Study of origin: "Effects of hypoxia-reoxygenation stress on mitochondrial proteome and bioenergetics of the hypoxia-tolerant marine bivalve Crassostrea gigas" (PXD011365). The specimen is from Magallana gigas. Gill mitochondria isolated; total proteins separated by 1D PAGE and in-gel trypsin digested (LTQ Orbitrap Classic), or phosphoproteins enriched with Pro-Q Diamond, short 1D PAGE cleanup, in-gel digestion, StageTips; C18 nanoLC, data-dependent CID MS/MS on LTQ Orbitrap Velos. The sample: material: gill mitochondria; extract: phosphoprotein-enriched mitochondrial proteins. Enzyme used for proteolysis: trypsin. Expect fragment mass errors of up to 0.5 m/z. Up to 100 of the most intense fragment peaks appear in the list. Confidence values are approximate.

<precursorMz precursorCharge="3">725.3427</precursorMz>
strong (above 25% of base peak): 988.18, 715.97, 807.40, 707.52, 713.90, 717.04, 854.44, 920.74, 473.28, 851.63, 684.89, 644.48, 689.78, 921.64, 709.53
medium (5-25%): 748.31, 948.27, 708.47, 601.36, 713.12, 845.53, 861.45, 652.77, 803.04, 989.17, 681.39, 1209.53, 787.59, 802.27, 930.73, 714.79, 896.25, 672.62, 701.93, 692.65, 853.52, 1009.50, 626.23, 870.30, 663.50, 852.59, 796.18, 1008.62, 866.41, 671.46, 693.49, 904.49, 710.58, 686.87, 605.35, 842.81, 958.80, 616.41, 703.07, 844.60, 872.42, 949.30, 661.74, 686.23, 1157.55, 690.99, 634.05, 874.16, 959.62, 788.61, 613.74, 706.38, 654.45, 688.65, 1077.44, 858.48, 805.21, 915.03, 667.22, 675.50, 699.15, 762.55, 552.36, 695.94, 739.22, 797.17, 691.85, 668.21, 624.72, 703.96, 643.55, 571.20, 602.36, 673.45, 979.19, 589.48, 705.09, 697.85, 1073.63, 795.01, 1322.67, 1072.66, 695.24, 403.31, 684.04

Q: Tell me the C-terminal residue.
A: R, that is, arginine.

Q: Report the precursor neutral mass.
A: That works out to 2173.006 Da: (m/z − 1.00728) × 3.

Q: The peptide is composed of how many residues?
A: Peptide length = 19 residues.

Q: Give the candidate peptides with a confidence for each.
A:
#1 AQDQQGEIKVESMEQPNSR: 99%

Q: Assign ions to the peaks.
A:
- 473.28: y4
- 571.20: b5
- 601.36: y5
- 602.36: y5 M+1
- 613.74: b11^2+
- 652.77: y11^2+
- 709.53: y12^2+
- 713.90: b13-18^2+
- 787.59: b14^2+
- 851.63: b15^2+
- 861.45: y7
- 866.41: y15^2+
- 870.30: b8
- 930.73: y16^2+
- 948.27: y8 or b17-18^2+
- 979.19: y17-18^2+
- 988.18: y17^2+
- 1077.44: y9